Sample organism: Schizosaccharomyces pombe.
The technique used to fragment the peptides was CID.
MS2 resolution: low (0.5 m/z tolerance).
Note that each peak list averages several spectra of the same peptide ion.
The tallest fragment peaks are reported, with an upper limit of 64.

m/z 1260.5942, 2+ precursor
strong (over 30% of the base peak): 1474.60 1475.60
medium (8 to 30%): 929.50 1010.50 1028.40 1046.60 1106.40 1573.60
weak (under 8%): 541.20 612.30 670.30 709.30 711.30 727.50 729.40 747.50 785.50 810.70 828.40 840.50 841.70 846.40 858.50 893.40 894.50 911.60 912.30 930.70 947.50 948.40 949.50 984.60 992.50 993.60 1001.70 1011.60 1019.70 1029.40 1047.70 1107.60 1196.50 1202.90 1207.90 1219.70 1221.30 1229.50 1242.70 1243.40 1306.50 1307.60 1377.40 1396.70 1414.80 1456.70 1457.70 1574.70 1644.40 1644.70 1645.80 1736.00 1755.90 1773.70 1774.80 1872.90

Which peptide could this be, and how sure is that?
SLTSTSAVEAVPASISAYDEFC[Carbamidomethyl]SK
Reliability: high
Next best: -

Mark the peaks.
1474.60 [y13], 1475.60 [y13 M+1], 1028.40 [b11-H2O], 1106.40 [y9], 1046.60 [b11], 1573.60 [y14], 929.50 [b10-H2O], 1773.70 [y16], 1574.70 [y14 M+1], 1644.70 [y15], 1306.50 [y11], 858.50 [b9-H2O], 729.40 [b8-H2O], 1029.40 [b11-H2O M+1], 947.50 [b10], 1396.70 [b15-H2O], 1774.80 [y16 M+1], 1047.70 [b11 M+1], 785.50 [y6], 1456.70 [y13-H2O], 1107.60 [y9 M+1], 1645.80 [y15 M+1], 1457.70 [y13-H2O M+1], 1307.60 [y11 M+1]

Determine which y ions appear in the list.
y6, y9, y11, y13, y14, y15 and y16.